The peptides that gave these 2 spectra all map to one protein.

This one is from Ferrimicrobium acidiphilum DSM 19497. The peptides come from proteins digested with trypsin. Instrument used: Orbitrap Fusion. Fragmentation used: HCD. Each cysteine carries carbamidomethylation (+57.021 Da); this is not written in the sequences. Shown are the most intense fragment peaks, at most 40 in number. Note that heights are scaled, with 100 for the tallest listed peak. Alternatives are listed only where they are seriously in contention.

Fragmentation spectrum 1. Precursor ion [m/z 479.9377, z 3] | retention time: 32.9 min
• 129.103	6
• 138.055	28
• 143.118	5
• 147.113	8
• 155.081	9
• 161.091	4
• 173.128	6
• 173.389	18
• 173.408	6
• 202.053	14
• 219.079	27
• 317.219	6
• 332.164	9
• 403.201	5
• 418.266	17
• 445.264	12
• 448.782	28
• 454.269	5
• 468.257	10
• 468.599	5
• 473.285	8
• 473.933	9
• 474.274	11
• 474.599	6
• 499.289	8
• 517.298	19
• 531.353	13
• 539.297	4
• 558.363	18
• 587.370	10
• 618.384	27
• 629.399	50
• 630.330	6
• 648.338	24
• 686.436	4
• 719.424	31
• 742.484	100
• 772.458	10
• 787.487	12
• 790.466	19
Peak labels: 129.103 -> y1-H2O | 147.113 -> y1 | 317.219 -> y3 | 418.266 -> y4 | 473.933 -> parent-H2O^3+ | 499.289 -> b5-H2O | 517.298 -> b5 | 531.353 -> y5 | 618.384 -> y6 | 630.330 -> b6-H2O | 648.338 -> b6 | 719.424 -> y7 | 772.458 -> y8-H2O | 790.466 -> y8
Candidates:
1. KLTSSMATSLTGLK (confident)
Looks chimeric with: AM(+15.99)LAAALGVK, 2+, precursor 480.78. Ions: 219.079 -> b2 | 332.164 -> b3 | 403.201 -> b4 | 558.363 -> y6 | 629.399 -> y7 | 742.484 -> y8

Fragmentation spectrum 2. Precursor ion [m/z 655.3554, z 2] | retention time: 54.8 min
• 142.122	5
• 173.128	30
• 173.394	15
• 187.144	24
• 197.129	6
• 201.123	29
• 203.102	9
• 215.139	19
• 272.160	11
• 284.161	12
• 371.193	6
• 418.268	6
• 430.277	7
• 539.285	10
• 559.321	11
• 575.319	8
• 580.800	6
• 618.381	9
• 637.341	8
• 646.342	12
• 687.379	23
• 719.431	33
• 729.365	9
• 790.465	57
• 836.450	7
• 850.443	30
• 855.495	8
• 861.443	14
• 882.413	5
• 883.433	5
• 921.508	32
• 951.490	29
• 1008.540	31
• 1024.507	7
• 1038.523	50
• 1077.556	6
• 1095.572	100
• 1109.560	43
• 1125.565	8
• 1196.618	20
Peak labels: 187.144 -> a2 | 197.129 -> b2-H2O | 215.139 -> b2 | 284.161 -> b3-H2O | 371.193 -> b4-H2O | 418.268 -> y4 | 539.285 -> y11-H2O^2+ | 618.381 -> y6 | 719.431 -> y7 | 790.465 -> y8 | 921.508 -> y9 | 1008.540 -> y10 | 1077.556 -> y11-H2O | 1095.572 -> y11 | 1196.618 -> y12
Candidates:
1. LTSSMATSLTGLK (confident)
Looks chimeric with: SLASTYQELAAR, 2+, precursor 655.34. Ions: 201.123 -> b2 | 272.160 -> b3 | 430.277 -> y4 | 559.321 -> y5 | 687.379 -> y6 | 850.443 -> y7 | 951.490 -> y8 | 1038.523 -> y9 | 1109.560 -> y10

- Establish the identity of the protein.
  Lipoprotein (FEAC_11280, A0A0D8FV87).

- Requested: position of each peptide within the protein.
  KLTSSMATSLTGLK (162-175), LTSSMATSLTGLK (163-175).

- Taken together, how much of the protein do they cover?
  The peptides include 14 of the 236 residues of the protein (6%).